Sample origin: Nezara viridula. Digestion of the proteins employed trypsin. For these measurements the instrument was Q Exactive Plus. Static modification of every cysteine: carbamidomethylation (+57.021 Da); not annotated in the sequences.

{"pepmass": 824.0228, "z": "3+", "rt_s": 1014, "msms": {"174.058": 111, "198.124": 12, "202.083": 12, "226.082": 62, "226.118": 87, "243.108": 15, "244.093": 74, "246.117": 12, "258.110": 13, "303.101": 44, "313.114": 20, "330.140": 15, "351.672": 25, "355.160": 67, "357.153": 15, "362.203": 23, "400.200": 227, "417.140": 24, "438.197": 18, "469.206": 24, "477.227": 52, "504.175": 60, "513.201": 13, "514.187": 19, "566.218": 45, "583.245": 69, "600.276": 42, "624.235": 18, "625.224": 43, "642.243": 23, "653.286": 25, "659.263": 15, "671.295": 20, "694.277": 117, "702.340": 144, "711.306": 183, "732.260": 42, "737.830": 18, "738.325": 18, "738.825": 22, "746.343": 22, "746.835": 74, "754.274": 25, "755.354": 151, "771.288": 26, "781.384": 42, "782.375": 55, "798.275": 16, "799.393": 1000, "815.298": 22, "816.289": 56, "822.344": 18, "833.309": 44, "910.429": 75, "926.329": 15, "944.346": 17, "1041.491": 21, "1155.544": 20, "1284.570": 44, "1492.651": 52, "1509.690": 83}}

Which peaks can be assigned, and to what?
174.058 = b1, 198.124 = int QP-28, 202.083 = int NS, 226.082 = int EN-18, 226.118 = int QP, 243.108 = int NQ, 244.093 = int EN, 258.110 = int QE, 303.101 = b2, 330.140 = int NNT, 351.672 = y6^2+, 355.160 = int PQE, 357.153 = int NNQ, 362.203 = y3, 400.200 = y7^2+, 417.140 = b3, 438.197 = int PPQD, 469.206 = int PQEN, 477.227 = y4, 504.175 = b4, 583.245 = int PQENN, 653.286 = int PPQDNT, 702.340 = y6, 711.306 = int PQENNQ, 732.260 = b6, 746.343 = y13-18^2+, 746.835 = y13-17^2+, 755.354 = y13^2+, 781.384 = y7-18, 799.393 = y7, 815.298 = b7-18, 833.309 = b7, 910.429 = y8-17, 944.346 = b8-17, 1041.491 = y9, 1155.544 = y10, 1284.570 = y11, 1492.651 = y13-17, 1509.690 = y13

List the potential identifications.
[+42.0106]-MENSNNTQPQENNQPPQDNTK 99%

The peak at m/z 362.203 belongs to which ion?
That peak, m/z 362.203, is y3: the last 3 residues (NTK), charge 1+.

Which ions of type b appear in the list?
b1, b2, b3, b4, b6 and b7.

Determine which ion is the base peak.
That peak, m/z 799.393, is y7: the last 7 residues (PPQDNTK), charge 1+.